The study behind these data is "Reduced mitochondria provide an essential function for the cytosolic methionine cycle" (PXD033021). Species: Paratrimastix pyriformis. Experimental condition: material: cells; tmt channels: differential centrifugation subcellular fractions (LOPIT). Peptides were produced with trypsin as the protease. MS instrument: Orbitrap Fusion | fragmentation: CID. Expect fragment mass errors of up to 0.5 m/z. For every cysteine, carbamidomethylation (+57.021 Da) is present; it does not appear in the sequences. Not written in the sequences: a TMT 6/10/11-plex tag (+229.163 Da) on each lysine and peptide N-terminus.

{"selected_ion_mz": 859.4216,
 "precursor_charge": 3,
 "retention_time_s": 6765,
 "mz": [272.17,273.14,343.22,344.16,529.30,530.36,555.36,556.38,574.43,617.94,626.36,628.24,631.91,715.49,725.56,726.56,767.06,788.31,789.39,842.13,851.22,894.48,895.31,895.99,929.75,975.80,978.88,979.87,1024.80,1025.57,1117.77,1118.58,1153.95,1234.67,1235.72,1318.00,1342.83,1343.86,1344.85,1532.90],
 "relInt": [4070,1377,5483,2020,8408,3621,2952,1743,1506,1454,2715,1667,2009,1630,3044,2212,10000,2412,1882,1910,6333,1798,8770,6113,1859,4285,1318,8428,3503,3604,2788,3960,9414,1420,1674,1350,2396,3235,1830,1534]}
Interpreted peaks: 272.17 y2, 343.22 y3, 529.30 y5, 530.36 y5 M+1, 555.36 b3, 574.43 y10++, 617.94 y11++, 626.36 b4, 628.24 y6, 715.49 b11++, 725.56 b5, 788.31 y7, 895.31 b14++, 975.80 y17++, 1024.80 b16++, 1117.77 b18++, 1234.67 y11, 1342.83 b10
Best hit: VIIAVNDDCISCQACVGEAPR
How sure: 0.99
Modifications: only the fixed ones
Formula: C103[13C]4H179N30[15N]O36S3
Precursor mass error: +1.3 ppm
Intensity explained: 45%
Bonds covered: 10 of 20
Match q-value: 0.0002
Protein: Ferredoxin (PAPYR_7419, A0ABQ8UFJ6)
Position in protein: 5-25
Protein's organism: Paratrimastix pyriformis
Observed mass: 2575.243 Da
Order not shown by the fragments: V1-I3, N6-I10, C12-A14, G17-E18, P20-R21